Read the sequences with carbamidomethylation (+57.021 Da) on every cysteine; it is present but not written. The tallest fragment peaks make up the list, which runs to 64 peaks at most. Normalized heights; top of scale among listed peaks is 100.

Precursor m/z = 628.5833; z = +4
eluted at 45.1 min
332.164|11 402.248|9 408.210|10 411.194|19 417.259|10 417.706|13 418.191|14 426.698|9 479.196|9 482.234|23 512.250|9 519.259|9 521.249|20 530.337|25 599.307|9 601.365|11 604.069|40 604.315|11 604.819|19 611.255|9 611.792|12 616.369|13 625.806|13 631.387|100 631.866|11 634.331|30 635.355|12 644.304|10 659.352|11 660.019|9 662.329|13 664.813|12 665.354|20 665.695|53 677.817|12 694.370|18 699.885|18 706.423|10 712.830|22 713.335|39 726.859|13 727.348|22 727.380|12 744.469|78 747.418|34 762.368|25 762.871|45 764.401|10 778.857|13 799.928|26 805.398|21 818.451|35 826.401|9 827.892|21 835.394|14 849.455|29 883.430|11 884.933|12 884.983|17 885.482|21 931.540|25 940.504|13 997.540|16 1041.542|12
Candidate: VPAYSPQAVAEHAMAMILTLNRK, 99%
Mods: none
Formula: C111H183N31O31S2
Cleavages seen: 15 of 22
Stretches of unproven order: V1-Y4, P6-Q7, A13-M14, N21-K23
Peak annotations:
417.259  y3
530.337  y4
625.806  b12^2
631.387  y5
644.304  int PAYSPQ
665.354  y18^3
694.370  y19^3
699.885  y12^2
726.859  b14^2
744.469  y6
762.368  b15^2
762.871  b15^2 13C
764.401  y13^2
799.928  y14^2
827.892  b16^2
849.455  y15^2
884.983  y16^2
885.482  y16^2 13C
940.504  y17-17^2
997.540  y18^2

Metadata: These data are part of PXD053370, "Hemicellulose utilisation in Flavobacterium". The sample is from Flavobacterium sp. F52. Experimental condition: strain: DSM2064 (UW101); material: whole cells; medium: minimal A medium with xyloglucan. The proteins underwent trypsin digestion. The data come from Orbitrap Fusion.